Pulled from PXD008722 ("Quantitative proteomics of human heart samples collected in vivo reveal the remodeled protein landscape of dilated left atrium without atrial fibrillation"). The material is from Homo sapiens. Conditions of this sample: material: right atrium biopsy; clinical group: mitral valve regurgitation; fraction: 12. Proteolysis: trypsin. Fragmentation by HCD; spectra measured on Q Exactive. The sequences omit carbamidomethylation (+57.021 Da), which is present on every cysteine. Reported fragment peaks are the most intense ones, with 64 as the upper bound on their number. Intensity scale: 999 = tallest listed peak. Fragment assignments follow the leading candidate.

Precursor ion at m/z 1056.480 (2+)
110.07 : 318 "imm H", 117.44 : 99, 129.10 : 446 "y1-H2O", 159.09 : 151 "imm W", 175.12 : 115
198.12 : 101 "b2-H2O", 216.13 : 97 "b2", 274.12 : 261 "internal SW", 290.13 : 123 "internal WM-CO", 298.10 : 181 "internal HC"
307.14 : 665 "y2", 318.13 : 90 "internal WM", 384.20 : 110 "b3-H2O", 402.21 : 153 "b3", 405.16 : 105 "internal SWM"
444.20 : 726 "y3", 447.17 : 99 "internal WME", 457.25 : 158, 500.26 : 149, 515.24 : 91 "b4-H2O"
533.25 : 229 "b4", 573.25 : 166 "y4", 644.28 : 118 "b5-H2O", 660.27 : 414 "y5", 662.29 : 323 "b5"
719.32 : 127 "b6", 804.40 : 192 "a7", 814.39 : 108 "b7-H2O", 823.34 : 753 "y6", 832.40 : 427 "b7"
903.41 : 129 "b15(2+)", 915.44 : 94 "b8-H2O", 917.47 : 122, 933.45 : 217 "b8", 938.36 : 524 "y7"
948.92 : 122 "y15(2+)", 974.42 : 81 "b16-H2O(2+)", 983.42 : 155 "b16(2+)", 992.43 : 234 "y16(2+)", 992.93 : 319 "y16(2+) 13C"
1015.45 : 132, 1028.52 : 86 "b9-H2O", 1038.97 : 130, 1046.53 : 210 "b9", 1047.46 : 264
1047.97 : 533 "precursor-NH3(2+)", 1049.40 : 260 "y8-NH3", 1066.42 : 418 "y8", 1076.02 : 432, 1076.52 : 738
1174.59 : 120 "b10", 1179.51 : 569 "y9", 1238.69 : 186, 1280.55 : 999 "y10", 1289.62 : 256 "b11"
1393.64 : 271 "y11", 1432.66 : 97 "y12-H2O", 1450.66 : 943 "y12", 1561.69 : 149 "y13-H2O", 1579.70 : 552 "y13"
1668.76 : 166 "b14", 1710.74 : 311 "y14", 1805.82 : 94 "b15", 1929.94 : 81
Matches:
1. KSWMEGLTLQDYSEHCK	firm
Elemental formula: C91H138N24O30S2; Calculated mass: 2110.9452 Da; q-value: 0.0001; Protein match: 26S proteasome non-ATPase regulatory subunit 14 (PSMD14, O00487); Residues: 223-239; Organism: Homo sapiens; Precursor neutral mass: 2110.945 Da